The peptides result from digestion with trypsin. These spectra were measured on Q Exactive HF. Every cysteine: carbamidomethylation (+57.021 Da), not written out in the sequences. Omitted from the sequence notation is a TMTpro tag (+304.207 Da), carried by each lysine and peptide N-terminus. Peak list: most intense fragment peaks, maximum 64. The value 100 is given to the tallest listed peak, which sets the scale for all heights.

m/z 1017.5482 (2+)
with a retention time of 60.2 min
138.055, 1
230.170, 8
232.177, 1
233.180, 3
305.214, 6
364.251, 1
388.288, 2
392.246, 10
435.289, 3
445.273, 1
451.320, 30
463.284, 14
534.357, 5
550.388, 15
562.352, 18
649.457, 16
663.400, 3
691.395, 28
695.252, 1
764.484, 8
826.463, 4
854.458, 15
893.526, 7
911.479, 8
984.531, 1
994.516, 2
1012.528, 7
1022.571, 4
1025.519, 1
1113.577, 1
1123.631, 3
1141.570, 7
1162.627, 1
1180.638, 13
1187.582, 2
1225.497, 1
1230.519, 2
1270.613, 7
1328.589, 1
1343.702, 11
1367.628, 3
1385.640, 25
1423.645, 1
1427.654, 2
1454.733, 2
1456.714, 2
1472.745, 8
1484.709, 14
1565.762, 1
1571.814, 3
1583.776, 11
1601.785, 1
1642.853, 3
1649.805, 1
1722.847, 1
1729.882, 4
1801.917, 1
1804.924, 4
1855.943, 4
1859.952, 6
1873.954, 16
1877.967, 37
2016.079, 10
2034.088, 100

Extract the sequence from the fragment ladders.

The precursor's neutral mass is 2033.082 Da, given m/z 1017.5482 and charge 2+.

y ladder from the C-terminus, baseline water + proton = 19.018:
y1 451.320: +432.302 = K(+304.21)
y2 550.388: +99.068 = V
y3 649.457: +99.069 = V
y4 764.484: +115.027 = D
y5 893.526: +129.042 = E
y6 1022.571: +129.045 = E
y8 1180.638: +158.067 = perhaps A + S, or G + T (order unknown)
y9 1343.702: +163.064 = Y
y10 1472.745: +129.043 = E
y11 1571.814: +99.069 = V
y12 1642.853: +71.039 = A
The whole peptide (MH+) lies 391.24 above the last y ion, matching S with the terminal +304.21

Series: b; read from: N-terminus; start: a proton (1.007):
b1 392.246: +391.239 = S with the terminal +304.21
b2 463.284: +71.038 = A
b3 562.352: +99.068 = V
b4 691.395: +129.043 = E
b5 854.458: +163.063 = Y
b6 911.479: +57.021 = G
b7 1012.528: +101.049 = T
b8 1141.570: +129.042 = E
b9 1270.613: +129.043 = E
b10 1385.640: +115.027 = D
b11 1484.709: +99.069 = V
b12 1583.776: +99.067 = V
Remainder from the last b ion to MH+ minus water: 432.30 = K(+304.21)

The sequence assigned to this spectrum is SAVEYGTEEDVVK, and its computed mass is 2033.081 Da.

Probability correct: 0.99
Explained peaks: 451.320 y1 | 550.388 y2 | 649.457 y3 | 764.484 y4 | 893.526 y5 | 1022.571 y6 | 1180.638 y8 | 1343.702 y9 | 1472.745 y10 | 1571.814 y11 | 1642.853 y12 | 392.246 b1 | 463.284 b2 | 562.352 b3 | 691.395 b4 | 854.458 b5 | 911.479 b6 | 1012.528 b7 | 1141.570 b8 | 1270.613 b9 | 1385.640 b10 | 1484.709 b11 | 1583.776 b12 | 1162.627 y8-H2O | 1454.733 y10-H2O | 445.273 b2-H2O | 994.516 b7-H2O | 1367.628 b10-H2O | 1565.762 b12-H2O | 364.251 a1 | 435.289 a2 | 534.357 a3 | 663.400 a4 | 826.463 a5 | 984.531 a7 | 1113.577 a8 | 1456.714 a11 | 2034.088 p | 305.214 whole tag